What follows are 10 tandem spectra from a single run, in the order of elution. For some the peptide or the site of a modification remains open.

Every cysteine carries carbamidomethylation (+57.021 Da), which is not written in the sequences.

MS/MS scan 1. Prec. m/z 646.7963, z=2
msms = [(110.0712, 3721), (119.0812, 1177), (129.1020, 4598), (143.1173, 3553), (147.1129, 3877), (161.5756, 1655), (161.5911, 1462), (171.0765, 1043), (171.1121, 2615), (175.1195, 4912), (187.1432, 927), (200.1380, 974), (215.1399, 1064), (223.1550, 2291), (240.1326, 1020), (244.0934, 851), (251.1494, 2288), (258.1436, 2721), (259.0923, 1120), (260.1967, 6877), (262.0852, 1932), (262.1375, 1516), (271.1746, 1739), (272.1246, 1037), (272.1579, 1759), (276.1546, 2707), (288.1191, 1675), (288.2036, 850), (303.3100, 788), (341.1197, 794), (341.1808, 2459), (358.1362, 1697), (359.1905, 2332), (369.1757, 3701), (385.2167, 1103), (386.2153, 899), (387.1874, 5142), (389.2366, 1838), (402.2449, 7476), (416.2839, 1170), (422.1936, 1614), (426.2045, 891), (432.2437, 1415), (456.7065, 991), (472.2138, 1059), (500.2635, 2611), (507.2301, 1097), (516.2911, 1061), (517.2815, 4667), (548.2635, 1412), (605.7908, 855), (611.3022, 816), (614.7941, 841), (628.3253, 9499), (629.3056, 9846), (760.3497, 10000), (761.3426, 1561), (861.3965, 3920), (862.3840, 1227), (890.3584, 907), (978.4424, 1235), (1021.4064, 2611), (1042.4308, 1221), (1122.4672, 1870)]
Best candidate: GLTCTPDNASEK (confidence 99%)
Monoisotopic mass: 1291.5714 Da
Matched peaks: 760.3497 y7 | 129.1020 y1-H2O | 861.3965 y8 | 147.1129 y1 | 143.1173 a2 | 258.1436 y2-H2O | 276.1546 y2 | 171.1121 b2 | 1021.4064 y9 | 1122.4672 y10 | 272.1579 b3 | 288.1191 internal-ASE | 422.1936 y8-H2O^2 | 548.2635 y5

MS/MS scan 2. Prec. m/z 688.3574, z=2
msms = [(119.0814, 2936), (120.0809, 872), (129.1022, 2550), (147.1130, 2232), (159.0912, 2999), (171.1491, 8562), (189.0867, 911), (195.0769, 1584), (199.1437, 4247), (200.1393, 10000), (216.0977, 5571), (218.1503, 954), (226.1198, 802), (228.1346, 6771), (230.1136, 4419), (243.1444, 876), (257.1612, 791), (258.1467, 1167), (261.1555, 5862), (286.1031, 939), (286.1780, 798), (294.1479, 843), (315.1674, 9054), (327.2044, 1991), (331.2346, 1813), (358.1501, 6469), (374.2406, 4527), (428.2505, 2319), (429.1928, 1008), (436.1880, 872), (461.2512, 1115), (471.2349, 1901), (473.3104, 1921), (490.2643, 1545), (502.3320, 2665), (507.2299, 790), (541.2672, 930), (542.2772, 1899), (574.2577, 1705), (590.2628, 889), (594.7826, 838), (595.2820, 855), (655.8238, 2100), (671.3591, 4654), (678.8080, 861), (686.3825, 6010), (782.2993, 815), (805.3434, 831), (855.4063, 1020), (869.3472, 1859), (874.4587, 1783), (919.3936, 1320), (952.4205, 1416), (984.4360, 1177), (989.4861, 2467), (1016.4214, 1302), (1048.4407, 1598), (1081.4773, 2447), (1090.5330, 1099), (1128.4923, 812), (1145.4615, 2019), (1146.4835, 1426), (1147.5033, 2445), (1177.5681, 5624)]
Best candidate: VVSTDSTPVTNQK (confidence 99%)
Monoisotopic mass: 1374.6991 Da
Matched peaks: 315.1674 internal-VTN | 171.1491 a2 | 686.3825 y6 | 1177.5681 y11 | 199.1437 b2 | 129.1022 y1-H2O | 989.4861 y9 | 147.1130 y1 | 874.4587 y8 | 490.2643 y4 | 258.1467 y2-NH3 | 1090.5330 y10 | 286.1780 b3 | 257.1612 y2-H2O

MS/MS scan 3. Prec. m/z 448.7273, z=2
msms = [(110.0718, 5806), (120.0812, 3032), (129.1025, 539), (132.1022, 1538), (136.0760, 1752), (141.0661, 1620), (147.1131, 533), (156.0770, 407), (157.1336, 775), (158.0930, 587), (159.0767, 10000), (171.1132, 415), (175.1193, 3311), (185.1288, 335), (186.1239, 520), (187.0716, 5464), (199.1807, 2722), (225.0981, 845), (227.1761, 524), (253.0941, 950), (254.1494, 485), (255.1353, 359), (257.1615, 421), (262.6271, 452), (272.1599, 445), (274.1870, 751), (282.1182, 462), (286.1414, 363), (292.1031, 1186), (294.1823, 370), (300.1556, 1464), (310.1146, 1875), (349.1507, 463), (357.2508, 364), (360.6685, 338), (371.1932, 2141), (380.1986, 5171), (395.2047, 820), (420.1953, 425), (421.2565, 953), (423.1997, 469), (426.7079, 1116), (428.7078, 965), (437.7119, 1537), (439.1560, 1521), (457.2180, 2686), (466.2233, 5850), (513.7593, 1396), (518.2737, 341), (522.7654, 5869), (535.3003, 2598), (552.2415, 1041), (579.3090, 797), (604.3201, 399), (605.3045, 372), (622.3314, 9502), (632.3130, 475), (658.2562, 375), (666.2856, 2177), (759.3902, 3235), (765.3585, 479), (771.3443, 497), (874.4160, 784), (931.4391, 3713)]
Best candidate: DGHEINVL (confidence 60%)
Matched peaks: 110.0718 imm H | 666.2856 b6 | 310.1146 b3 | 132.1022 y1 | 439.1560 b4 | 292.1031 b3-H2O | 552.2415 b5 | 765.3585 b7 | 282.1182 a3

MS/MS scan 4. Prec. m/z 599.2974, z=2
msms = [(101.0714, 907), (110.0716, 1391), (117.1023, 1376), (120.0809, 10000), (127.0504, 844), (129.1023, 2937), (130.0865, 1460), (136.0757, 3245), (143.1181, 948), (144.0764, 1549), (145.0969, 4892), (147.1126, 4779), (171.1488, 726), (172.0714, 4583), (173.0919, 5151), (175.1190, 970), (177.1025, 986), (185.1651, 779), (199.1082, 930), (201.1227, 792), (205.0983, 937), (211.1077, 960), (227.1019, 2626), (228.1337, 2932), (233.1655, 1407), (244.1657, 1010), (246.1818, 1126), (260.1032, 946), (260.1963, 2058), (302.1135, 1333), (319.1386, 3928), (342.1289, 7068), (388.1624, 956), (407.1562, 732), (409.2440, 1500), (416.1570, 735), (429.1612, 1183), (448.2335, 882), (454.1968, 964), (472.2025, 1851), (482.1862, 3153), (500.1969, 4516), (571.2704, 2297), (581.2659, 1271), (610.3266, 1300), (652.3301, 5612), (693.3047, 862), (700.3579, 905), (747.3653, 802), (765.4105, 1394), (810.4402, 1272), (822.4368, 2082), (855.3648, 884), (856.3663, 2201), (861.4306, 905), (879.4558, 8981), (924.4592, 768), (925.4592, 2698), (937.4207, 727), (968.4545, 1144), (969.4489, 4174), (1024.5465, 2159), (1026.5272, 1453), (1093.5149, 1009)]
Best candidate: NGFGGIGGEYVK (confidence 99%)
Monoisotopic mass: 1196.5826 Da
Matched peaks: 120.0809 imm F | 879.4558 y9 | 652.3301 y6 | 147.1126 y1 | 172.0714 b2 | 319.1386 b3 | 136.0757 imm Y | 129.1023 y1-H2O | 228.1337 internal-GGI | 822.4368 y8 | 144.0764 a2 | 409.2440 y3 | 130.0865 y1-NH3 | 1026.5272 y10 | 765.4105 y7 | 302.1135 b3-NH3 | 246.1818 y2 | 416.1570 b5-NH3 | 407.1562 internal-GGEY

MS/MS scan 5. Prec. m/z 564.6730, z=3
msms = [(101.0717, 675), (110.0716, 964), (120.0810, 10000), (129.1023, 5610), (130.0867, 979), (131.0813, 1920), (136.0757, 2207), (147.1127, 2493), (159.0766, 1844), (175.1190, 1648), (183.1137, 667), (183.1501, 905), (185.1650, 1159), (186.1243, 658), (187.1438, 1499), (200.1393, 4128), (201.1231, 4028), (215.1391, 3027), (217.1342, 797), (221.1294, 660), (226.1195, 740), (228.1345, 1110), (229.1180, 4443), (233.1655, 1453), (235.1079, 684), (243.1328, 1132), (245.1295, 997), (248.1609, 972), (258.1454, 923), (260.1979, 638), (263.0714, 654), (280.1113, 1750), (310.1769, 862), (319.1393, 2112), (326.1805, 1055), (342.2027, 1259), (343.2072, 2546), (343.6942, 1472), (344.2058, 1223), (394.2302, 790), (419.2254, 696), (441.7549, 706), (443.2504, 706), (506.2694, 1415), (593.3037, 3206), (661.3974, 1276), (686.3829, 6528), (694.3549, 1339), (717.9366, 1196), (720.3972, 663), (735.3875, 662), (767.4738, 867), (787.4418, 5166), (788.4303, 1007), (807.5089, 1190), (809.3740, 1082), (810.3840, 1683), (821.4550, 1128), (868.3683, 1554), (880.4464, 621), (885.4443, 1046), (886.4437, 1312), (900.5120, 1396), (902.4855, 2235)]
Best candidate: SAVITDGLKPIHIVTK (confidence 85%)
Monoisotopic mass: 1690.9982 Da
Matched peaks: 129.1023 y1-H2O | 147.1127 y1 | 131.0813 a2 | 159.0766 b2 | 661.3974 y12^2 | 717.9366 y13^2 | 807.5089 y7 | 130.0867 y1-NH3 | 248.1609 y2 | 110.0716 imm H | 258.1454 b3 | 767.4738 y14^2

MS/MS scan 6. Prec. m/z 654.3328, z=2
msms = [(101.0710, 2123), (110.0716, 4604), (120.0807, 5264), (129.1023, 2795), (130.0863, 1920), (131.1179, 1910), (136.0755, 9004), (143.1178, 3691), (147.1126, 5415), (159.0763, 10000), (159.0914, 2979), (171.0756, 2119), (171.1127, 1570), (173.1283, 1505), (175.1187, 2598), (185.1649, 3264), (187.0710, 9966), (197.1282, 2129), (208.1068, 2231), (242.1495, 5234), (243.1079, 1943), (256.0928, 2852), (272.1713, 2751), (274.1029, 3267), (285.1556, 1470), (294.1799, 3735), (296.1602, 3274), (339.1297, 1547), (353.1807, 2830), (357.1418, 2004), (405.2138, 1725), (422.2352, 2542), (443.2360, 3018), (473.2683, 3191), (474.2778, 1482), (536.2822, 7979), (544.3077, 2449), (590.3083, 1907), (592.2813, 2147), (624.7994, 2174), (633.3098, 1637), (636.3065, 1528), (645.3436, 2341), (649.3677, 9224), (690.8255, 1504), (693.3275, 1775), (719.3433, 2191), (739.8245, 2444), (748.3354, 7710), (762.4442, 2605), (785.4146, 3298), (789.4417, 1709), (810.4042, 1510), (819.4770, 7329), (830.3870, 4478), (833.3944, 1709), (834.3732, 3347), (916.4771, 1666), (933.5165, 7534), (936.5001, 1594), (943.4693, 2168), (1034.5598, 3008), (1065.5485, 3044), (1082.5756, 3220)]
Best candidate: DASTNGLINQFK (confidence 99%)
Monoisotopic mass: 1306.6517 Da
Matched peaks: 159.0763 a2 | 187.0710 b2 | 649.3677 y5 | 536.2822 y4 | 933.5165 y8 | 819.4770 y7 | 147.1126 y1 | 120.0807 imm F | 294.1799 y2 | 143.1178 internal-GL-CO | 274.1029 b3 | 1034.5598 y9 | 256.0928 b3-H2O | 129.1023 y1-H2O | 762.4442 y6 | 422.2352 y3 | 101.0710 imm Q | 357.1418 b4-H2O | 243.1079 internal-NQ | 130.0863 y1-NH3 | 405.2138 y3-NH3 | 916.4771 y8-NH3 | 171.1127 internal-GL | 285.1556 internal-NGL

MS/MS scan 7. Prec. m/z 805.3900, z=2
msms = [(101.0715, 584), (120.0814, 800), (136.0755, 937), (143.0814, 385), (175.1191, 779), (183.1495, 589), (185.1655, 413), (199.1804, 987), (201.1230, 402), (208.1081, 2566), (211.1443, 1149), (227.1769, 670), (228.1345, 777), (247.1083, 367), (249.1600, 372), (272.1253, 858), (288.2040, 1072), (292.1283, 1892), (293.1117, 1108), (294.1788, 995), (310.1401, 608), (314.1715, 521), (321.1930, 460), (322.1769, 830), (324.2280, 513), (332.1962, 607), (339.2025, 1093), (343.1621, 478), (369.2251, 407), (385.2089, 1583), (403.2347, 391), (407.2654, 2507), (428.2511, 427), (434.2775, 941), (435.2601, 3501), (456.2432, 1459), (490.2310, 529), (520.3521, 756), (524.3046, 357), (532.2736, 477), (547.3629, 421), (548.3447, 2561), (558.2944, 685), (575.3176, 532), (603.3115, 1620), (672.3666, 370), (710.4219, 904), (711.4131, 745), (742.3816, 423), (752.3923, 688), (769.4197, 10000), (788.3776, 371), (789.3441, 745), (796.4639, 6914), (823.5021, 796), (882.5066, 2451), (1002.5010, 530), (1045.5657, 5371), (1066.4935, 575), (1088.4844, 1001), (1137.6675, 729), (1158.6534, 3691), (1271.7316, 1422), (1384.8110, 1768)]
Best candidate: SGSAADTQAIADIVQY (confidence 55%)
Matched peaks: 292.1283 y2-H2O | 293.1117 y2-NH3 | 1088.4844 b12 | 136.0755 imm Y | 789.3441 b9 | 310.1401 y2 | 101.0715 imm Q

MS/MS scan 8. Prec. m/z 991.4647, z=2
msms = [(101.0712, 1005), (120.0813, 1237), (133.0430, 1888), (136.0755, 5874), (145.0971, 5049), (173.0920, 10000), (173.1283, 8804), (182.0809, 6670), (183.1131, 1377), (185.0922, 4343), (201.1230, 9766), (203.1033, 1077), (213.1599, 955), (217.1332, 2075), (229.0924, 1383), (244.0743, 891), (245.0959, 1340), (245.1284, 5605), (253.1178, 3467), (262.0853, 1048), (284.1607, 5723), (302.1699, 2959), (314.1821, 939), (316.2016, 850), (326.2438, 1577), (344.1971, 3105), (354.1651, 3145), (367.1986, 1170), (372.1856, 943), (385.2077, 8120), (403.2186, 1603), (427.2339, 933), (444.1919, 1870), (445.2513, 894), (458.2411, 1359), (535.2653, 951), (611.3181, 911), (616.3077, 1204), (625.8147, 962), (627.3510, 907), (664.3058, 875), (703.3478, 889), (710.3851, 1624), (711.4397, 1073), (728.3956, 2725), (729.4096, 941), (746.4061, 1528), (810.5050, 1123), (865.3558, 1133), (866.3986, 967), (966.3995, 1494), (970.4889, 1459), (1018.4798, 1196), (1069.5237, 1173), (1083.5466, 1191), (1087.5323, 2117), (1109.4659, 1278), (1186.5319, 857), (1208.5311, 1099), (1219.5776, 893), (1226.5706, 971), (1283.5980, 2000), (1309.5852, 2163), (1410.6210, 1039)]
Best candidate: TVTTPFVNGTSYCTVTAY (confidence 90%)
Monoisotopic mass: 1980.9139 Da
Matched peaks: 173.0920 internal-TA | 201.1230 b2 | 173.1283 a2 | 385.2077 b4-H2O | 182.0809 y1 | 136.0755 imm Y | 284.1607 b3-H2O | 245.1284 internal-PF | 145.0971 internal-TA-CO | 185.0922 internal-TT-H2O | 253.1178 y2 | 354.1651 y3 | 344.1971 internal-PFV | 302.1699 b3 | 728.3956 b7-H2O | 1087.5323 b11-H2O | 217.1332 internal-PF-CO | 133.0430 imm C(cam) | 403.2186 b4 | 746.4061 b7 | 183.1131 b2-H2O | 458.2411 internal-PFVN | 120.0813 imm F | 616.3077 internal-PFVNGT | 203.1033 internal-TT | 262.0853 internal-CT | 1410.6210 b13-H2O | 372.1856 internal-VNGT | 244.0743 internal-CT-H2O

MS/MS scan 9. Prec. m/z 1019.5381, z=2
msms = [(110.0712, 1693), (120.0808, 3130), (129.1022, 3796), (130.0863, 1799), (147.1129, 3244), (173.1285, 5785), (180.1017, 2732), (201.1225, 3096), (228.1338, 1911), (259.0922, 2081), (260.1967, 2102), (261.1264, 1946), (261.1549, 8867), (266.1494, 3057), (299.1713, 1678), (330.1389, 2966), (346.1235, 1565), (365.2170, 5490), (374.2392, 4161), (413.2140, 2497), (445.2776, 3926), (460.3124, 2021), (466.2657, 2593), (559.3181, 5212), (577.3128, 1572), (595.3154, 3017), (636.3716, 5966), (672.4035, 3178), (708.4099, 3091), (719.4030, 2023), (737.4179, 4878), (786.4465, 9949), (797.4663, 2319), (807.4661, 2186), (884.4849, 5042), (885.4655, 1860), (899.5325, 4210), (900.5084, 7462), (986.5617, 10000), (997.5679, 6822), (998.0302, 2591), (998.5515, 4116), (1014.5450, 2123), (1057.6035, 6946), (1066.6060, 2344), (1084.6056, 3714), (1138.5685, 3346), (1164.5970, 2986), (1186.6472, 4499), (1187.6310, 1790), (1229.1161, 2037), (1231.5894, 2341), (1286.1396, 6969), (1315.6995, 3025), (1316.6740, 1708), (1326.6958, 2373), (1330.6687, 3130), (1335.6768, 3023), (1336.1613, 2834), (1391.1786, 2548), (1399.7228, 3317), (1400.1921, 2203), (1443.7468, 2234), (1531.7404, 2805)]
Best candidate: [+43.0058]-LITSHLVDTDPEVDSIIK (confidence 30%)
Matched peaks: 900.5084 y8 | 129.1022 a1 | 1138.5685 b10 | 147.1129 y1 | 1330.6687 y12 | 708.4099 b6 | 595.3154 b5 | 1231.5894 y11 | 1443.7468 y13 | 807.4661 b7 | 260.1967 y2 | 460.3124 y4 | 130.0863 y1-NH3 | 110.0712 imm H | 577.3128 b5-H2O

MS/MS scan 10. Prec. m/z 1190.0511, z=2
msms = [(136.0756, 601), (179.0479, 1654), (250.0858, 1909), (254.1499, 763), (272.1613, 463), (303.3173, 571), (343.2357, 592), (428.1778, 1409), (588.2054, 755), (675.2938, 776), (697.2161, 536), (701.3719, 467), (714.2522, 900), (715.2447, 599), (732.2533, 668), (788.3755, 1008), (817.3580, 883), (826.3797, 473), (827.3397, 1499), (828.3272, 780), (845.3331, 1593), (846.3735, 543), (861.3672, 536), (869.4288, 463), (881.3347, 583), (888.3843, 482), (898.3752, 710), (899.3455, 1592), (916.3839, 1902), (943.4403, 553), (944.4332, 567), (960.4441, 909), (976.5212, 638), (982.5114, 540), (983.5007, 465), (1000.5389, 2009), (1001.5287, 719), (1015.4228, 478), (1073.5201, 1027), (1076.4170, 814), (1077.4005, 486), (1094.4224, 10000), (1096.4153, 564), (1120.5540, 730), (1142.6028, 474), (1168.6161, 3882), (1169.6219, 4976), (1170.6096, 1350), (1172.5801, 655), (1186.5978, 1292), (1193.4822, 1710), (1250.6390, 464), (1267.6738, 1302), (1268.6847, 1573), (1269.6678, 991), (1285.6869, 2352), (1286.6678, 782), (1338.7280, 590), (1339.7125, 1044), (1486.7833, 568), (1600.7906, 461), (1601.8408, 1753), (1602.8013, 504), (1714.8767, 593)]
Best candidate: VILDTGSSNLWVPSNECGSLAC (confidence 60%)
Matched peaks: 1094.4224 y10 | 1169.6219 b11-H2O isotope | 1168.6161 b11-H2O | 1285.6869 b12 | 1000.5389 b10 | 250.0858 y2 | 1193.4822 y11 | 179.0479 y1 | 1268.6847 b12-H2O isotope | 428.1778 internal-PSNE | 1267.6738 b12-H2O | 1186.5978 b11 | 1076.4170 y10-H2O | 254.1499 internal-SLA-H2O | 588.2054 internal-PSNEC | 982.5114 b10-H2O | 1077.4005 y10-NH3 | 983.5007 b10-NH3 | 869.4288 b9-H2O | 272.1613 internal-SLA

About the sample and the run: Protein digestion was performed with trypsin. The peptide ions were fragmented by HCD.